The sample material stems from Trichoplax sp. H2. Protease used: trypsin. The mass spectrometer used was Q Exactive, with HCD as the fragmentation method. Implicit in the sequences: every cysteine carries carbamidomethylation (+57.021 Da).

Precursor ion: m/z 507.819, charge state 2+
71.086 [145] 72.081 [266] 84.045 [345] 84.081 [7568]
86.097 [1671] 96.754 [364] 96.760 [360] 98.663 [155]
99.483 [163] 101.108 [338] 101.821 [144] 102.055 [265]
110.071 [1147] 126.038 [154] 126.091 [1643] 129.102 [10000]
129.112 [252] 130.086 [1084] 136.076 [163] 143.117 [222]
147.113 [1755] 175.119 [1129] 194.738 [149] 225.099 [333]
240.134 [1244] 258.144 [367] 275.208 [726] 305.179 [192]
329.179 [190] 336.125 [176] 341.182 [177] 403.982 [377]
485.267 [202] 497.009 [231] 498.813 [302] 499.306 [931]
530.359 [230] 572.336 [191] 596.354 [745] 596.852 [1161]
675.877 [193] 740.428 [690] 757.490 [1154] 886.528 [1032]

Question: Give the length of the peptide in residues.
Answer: The peptide has 10 residues.

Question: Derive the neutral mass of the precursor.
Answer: Computed: 1013.623 Da. Method: (m/z − 1.00728) × 2.

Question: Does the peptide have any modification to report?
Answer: Negative.

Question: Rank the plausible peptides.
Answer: KEGAVAALKK (prob. 0.99)

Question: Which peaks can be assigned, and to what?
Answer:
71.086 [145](unknown) 72.081 [266](imm(V)) 84.045 [345](imm(E-H2O)) 84.081 [7568](imm(K-NH3))
86.097 [1671](imm(L/I)) 96.754 [364](unknown) 96.760 [360](unknown) 98.663 [155](unknown)
99.483 [163](unknown) 101.108 [338](a1) 101.821 [144](unknown) 102.055 [265](imm(E))
110.071 [1147](unknown) 126.038 [154](unknown) 126.091 [1643](unknown) 129.102 [10000](y1-H2O)
129.112 [252](unknown) 130.086 [1084](y1-NH3) 136.076 [163](unknown) 143.117 [222](unknown)
147.113 [1755](y1) 175.119 [1129](unknown) 194.738 [149](unknown) 225.099 [333](unknown)
240.134 [1244](b2-H2O) 258.144 [367](b2) 275.208 [726](y2) 305.179 [192](unknown)
329.179 [190](unknown) 336.125 [176](unknown) 341.182 [177](unknown) 403.982 [377](unknown)
485.267 [202](b5) 497.009 [231](unknown) 498.813 [302](precursor-H2O++) 499.306 [931](precursor-NH3++)
530.359 [230](y5) 572.336 [191](unknown) 596.354 [745](unknown) 596.852 [1161](unknown)
675.877 [193](unknown) 740.428 [690](b8) 757.490 [1154](y8) 886.528 [1032](y9)

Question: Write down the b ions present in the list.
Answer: b2, b5 and b8.

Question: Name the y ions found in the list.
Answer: y1, y2, y5, y8 and y9.

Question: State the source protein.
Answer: RRM domain-containing protein (TRIADDRAFT_53742, B3RQ16, Trichoplax adhaerens), residues 140 to 149.